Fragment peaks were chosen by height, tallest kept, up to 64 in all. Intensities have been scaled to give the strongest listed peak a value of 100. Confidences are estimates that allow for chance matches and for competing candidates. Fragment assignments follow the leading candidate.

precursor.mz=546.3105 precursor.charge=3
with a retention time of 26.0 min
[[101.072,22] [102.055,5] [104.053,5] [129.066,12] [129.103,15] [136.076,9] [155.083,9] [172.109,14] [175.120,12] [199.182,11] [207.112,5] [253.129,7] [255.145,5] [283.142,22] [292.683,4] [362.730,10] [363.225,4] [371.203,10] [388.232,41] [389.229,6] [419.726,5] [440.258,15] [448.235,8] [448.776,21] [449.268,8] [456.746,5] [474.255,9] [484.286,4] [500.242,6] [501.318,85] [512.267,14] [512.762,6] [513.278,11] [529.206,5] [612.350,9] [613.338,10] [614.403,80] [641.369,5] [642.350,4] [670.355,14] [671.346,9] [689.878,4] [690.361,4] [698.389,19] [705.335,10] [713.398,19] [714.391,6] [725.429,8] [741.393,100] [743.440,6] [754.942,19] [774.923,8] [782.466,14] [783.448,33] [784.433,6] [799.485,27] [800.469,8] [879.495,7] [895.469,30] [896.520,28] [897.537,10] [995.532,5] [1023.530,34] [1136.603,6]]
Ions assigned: 175.120 (y1) | 388.232 (y3) | 501.318 (y4) | 614.403 (y5) | 799.485 (y7) | 448.776 (y8²⁺) | 698.389 (y12²⁺) | 754.942 (y13²⁺) | 783.448 (y14²⁺) | 129.066 (b2) | 513.278 (b5) | 612.350 (b6) | 741.393 (b7) | 371.203 (b7²⁺) | 419.726 (b8²⁺) | 895.469 (b9) | 448.235 (b9²⁺) | 1023.530 (b10) | 512.267 (b10²⁺) | 1136.603 (b11) | 484.286 (y4-NH3) | 725.429 (y6-NH3) | 363.225 (y6-NH3²⁺) | 782.466 (y7-NH3) | 440.258 (y8-NH3²⁺) | 689.878 (y12-NH3²⁺) | 774.923 (y14-NH3²⁺) | 101.072 (a2) | 713.398 (a7) | 995.532 (a10) | 155.083 (internal PG) | 283.142 (internal PGQ) | 102.055 (imm. E)
Peptide: AGLDRVEPGQLINVR
Match confidence: confident
PTMs: none
Elemental formula: C70H121N23O22
Calculated mass: 1635.9057 Da
Backbone bonds with an ion: 12 of 14
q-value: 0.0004
Cleavage: one end was not made by the enzyme

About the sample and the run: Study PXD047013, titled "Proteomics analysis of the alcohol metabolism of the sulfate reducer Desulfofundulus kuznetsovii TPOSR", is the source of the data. Organism of origin: Desulfofundulus sp. TPOSR. Conditions of this sample: strain: TPOSR (DSM 110707); genome: GCF_011393055.1; material: cells; treatment: methanol (20 mM) as electron donor; time: mid-exponential phase. Protein digestion was performed with trypsin. Instrument used: Orbitrap Exploris 480. Fragmentation used: HCD.